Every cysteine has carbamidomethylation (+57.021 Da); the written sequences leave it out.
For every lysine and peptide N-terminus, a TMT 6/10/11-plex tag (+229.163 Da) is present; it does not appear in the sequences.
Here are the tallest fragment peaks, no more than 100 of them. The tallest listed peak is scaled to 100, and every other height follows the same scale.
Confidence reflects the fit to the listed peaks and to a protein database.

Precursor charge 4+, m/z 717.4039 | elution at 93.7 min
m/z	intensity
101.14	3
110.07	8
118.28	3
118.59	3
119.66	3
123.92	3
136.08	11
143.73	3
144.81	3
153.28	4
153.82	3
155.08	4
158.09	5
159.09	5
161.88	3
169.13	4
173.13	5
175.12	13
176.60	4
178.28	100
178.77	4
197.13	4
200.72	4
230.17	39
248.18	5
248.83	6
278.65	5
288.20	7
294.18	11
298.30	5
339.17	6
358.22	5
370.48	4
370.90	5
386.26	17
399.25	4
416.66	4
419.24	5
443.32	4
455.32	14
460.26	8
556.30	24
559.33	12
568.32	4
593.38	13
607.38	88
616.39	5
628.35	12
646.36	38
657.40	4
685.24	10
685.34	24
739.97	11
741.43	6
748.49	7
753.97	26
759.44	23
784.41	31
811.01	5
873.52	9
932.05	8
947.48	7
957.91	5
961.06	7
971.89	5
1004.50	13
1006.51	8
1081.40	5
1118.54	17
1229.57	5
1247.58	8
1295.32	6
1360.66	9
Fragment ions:
  175.12 y1+ +R
  288.20 y2+ +I
  419.24 y3+ +M
  556.30 y4+ +H
  278.65 y4++
  685.34 y5+ +E
  784.41 y6+ +V
  947.48 y7+ +Y
  1004.50 y8+ +G
  1118.54 y9+ +N
  1247.58 y10+ +E
  1360.66 y11+ +I
  460.26 b2+ +TE
  559.33 b3+ +V
  646.36 b4+ +S
  759.44 b5+ +L
  607.38 b7++ +PK
  753.97 b10++ +PPV
  932.05 b13++ +IEN
  158.09 y1-NH3+
  1229.57 y10-H2O+
  628.35 b4-H2O+
  741.43 b5-H2O+
  169.13 int. PV-CO
  197.13 int. PV
  294.18 int. PPV
  455.32 int. PK
  748.49 int. PKPPV
  110.07 immonium H
  136.08 immonium Y
  230.17 whole tag
Putative peptide: TEVSLPKPPVIENGYVEHMIR, firm
Modifications: only the fixed ones
Chemical formula: C124[13C]8H214N30[15N]2O36S
Precursor error: +1.3 ppm
Intensity explained: 61%
Backbone bonds with an ion: 16 of 20
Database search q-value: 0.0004
Measured neutral mass: 2865.586 Da
Specificity: one end was not made by the enzyme

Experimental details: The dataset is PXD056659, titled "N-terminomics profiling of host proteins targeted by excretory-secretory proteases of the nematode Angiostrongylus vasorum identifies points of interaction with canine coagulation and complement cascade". Species in the dataset: Canis lupus familiaris and Angiostrongylus vasorum. Sample details: material: plasma (citrate); health: healthy; tmt channels: Angiostrongylus vasorum ESP-treated and PBS control, 5 dogs each; extract: post-polymer N-terminal peptides (TAILS). Digest: trypsin. Instrument: Orbitrap Fusion Lumos, HCD.